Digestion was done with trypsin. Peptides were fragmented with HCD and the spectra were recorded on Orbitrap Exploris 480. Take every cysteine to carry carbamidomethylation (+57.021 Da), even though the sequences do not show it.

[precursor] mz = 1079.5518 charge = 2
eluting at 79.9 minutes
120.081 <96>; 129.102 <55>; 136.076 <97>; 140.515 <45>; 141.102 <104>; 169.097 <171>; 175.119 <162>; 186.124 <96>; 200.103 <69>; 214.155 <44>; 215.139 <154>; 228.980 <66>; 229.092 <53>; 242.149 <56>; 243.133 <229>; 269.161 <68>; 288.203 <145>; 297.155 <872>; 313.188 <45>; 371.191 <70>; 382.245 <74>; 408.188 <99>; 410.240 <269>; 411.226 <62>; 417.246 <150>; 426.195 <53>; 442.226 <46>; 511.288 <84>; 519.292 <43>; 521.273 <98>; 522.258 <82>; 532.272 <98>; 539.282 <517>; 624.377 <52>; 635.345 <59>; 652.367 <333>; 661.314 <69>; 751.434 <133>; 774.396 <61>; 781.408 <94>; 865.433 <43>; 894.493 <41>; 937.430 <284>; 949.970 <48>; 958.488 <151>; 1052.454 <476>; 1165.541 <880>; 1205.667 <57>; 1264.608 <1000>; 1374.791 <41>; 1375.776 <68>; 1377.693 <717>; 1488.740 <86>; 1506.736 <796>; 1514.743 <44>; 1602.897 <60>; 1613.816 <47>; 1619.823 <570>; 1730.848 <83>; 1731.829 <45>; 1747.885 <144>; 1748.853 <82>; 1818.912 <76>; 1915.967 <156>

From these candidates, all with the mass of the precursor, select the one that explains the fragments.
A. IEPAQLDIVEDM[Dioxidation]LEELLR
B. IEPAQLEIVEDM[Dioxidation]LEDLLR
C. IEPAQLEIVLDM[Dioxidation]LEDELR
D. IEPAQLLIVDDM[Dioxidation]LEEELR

C
Ion matches (b and y): 12 for A, 17 for B, 23 for C and 13 for D.

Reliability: highly likely
Annotated peaks: 141.102: int PA-CO, 169.097: int PA, 175.119: y1, 200.103: int AQ, 214.155: int QL-CO, 215.139: a2, 242.149: int QL, 243.133: b2, 288.203: y2, 297.155: int PAQ, 313.188: int AQL, 371.191: int QLE, 410.240: int PAQL, 411.226: b4, 417.246: y3, 426.195: int EPAQ, 442.226: int AQLE, 511.288: a5, 521.273: b5-H2O, 522.258: b5-NH3, 532.272: y4, 539.282: b5, 635.345: b6-NH3, 652.367: b6, 661.314: y5, 774.396: y6, 781.408: b7, 865.433: y14-H2O²⁺, 894.493: b8, 937.430: y7, 949.970: y16-NH3²⁺, 958.488: y16²⁺, 1052.454: y8, 1165.541: y9, 1264.608: y10, 1377.693: y11, 1506.736: y12, 1619.823: y13, 1730.848: y14-NH3, 1747.885: y14, 1818.912: y15, 1915.967: y16